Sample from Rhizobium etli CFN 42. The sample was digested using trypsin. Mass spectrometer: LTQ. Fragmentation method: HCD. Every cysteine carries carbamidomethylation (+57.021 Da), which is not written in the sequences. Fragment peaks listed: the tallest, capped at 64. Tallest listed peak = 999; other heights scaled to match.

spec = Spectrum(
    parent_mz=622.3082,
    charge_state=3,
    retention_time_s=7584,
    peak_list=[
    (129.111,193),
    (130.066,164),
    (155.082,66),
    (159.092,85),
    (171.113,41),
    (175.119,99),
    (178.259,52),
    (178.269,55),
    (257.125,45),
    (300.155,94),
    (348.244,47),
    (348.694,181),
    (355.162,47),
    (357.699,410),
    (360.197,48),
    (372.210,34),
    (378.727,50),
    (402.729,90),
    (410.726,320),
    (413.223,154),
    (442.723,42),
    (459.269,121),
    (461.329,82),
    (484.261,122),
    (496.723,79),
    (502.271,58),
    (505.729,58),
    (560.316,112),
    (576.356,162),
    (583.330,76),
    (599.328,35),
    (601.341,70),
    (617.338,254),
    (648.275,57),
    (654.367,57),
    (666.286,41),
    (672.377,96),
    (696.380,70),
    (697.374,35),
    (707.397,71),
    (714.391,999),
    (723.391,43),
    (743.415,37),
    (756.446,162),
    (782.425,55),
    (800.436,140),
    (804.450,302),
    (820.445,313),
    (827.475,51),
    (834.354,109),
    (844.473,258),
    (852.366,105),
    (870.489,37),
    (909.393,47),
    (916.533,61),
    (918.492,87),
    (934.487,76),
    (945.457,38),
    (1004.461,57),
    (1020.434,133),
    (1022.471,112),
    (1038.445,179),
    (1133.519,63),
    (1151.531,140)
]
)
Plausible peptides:
1. EGDVQHWWLPGTGAGVR [99%]
Calculated monoisotopic mass: 1863.9016 Da
Mass error: +0.6 ppm
Intensity explained: 44%
Backbone bonds with an ion: 8 of 16
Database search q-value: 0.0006
Organism: Rhizobium etli
Interpreted peaks:
m/z 155.082: internal-PG
m/z 159.092: imm(W)
m/z 175.119: y1
m/z 348.694: y8-H2O^2
m/z 357.699: y8^2
m/z 459.269: y5
m/z 560.316: y6
m/z 599.328: y7-H2O
m/z 617.338: y7
m/z 648.275: b6-H2O
m/z 666.286: b6
m/z 696.380: y8-H2O
m/z 714.391: y8
m/z 827.475: y9
m/z 834.354: b7-H2O
m/z 852.366: b7
m/z 1020.434: b8-H2O
m/z 1038.445: b8
m/z 1133.519: b9-H2O
m/z 1151.531: b9